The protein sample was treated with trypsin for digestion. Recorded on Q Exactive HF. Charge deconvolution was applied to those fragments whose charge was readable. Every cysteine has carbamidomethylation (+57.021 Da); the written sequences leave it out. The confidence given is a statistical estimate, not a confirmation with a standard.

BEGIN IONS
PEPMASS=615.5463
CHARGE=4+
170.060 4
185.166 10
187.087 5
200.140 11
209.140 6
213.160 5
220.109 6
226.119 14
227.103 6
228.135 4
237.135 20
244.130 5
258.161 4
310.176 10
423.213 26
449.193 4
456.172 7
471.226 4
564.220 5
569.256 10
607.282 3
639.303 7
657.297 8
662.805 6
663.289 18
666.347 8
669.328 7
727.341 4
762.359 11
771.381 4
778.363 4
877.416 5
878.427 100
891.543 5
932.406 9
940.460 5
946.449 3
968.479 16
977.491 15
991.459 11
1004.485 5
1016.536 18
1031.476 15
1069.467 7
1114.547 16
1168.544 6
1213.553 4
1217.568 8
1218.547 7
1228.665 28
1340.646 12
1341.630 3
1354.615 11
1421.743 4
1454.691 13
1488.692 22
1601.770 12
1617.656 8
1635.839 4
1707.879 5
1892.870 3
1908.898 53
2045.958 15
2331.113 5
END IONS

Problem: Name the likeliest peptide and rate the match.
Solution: GAWVHPEIDNPEHVPDDQIYK, secure

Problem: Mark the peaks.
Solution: 310.176 y2 | 423.213 internal WVH | 456.172 internal DNPE | 569.256 internal PEIDN | 666.347 y5 | 878.427 y7 | 946.449 y16-NH3²⁺ | 977.491 y8 | 1114.547 y9 | 1340.646 y11 | 1454.691 y12 | 1908.898 y16 | 2045.958 y17 | 2331.113 y19